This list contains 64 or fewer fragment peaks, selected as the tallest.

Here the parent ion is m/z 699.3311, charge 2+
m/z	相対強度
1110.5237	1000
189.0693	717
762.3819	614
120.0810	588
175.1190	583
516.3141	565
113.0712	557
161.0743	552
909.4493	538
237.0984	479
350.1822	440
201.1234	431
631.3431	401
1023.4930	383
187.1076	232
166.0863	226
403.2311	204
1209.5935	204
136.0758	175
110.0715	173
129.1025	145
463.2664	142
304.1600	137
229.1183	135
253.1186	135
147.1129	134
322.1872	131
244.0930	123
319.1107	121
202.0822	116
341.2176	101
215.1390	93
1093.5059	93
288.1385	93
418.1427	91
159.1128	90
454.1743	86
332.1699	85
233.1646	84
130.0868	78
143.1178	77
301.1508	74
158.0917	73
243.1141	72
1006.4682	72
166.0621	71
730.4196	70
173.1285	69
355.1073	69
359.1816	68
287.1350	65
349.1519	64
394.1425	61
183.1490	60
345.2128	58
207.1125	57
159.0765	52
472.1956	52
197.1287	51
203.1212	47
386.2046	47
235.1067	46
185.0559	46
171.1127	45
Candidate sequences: {"GMVSNFMDIVER": "99%"}
Modified residues: none | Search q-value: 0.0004 | Neutral mass: 1396.648 Da
Peak annotations: 120.0810 imm F | 158.0917 y(1)-NH3+ | 159.1128 int. VS-CO | 161.0743 a(2)+ | 175.1190 y(1)+ | 187.1076 int. VS | 189.0693 b(2)+ | 201.1234 int. DI-CO | 202.0822 int. SN | 229.1183 int. DI | 287.1350 y(2)-NH3+ | 288.1385 b(3)+ | 301.1508 int. VSN | 304.1600 y(2)+ | 349.1519 int. SNF | 386.2046 y(3)-NH3+ | 394.1425 int. FMD | 403.2311 y(3)+ | 516.3141 y(4)+ | 631.3431 y(5)+ | 762.3819 y(6)+ | 909.4493 y(7)+ | 1006.4682 y(8)-NH3+ | 1023.4930 y(8)+ | 1093.5059 y(9)-NH3+ | 1110.5237 y(9)+ | 1209.5935 y(10)+

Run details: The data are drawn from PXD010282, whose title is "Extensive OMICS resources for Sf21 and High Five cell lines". The study covers Spodoptera frugiperda and Trichoplusia ni. Recorded for this sample: strain: Sf21; material: cells; extract: tryptic peptides, high pH reversed-phase prefractionated; method: MaxQuant Andromeda peak list, HCD FTMS. Proteolytic enzyme: trypsin. Fragment m/z values are singly charged equivalents where a charge could be assigned, and as recorded otherwise.